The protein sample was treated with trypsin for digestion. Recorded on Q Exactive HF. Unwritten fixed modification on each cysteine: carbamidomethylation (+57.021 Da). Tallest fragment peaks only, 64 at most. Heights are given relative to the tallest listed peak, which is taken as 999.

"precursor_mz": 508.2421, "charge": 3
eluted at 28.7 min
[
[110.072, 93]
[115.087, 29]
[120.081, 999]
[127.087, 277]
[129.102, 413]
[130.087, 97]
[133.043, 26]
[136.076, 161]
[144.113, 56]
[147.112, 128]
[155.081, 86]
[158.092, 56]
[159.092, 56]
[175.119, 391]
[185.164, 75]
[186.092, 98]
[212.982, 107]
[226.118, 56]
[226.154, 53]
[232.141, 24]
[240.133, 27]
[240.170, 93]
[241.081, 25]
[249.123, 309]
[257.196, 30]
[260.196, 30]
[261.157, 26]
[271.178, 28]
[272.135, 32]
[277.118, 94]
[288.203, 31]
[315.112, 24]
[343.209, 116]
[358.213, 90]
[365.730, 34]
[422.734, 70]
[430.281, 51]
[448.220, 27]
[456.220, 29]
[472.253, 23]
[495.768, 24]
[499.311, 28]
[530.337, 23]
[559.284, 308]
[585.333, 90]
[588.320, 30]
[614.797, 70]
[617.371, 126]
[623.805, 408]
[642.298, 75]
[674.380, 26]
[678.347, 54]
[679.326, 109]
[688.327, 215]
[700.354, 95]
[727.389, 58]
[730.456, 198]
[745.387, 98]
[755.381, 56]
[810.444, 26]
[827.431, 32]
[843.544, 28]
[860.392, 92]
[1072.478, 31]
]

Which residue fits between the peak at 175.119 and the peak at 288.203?
The spacing of 113.084 matches leucine or isoleucine (L/I), whose residue mass is 113.084.

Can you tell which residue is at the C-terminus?
Residue: arginine (R).

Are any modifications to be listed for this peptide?
Nope.

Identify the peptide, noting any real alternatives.
FEEGSEEERAAIR
Chance of being right: 0.99

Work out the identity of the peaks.
mz,ion
120.081,imm(F)
158.092,y1-NH3
175.119,y1
249.123,a2
271.178,y2-NH3
277.118,b2
288.203,y2
358.213,y6²⁺
422.734,y7²⁺
430.281,y4
559.284,y10²⁺
614.797,y11-H2O²⁺
623.805,y11²⁺
679.326,y12-H2O²⁺
688.327,y12²⁺
827.431,y7-NH3

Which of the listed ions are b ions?
b2.

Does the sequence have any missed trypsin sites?
The missed-cleavage count is 1, with no cut after R9.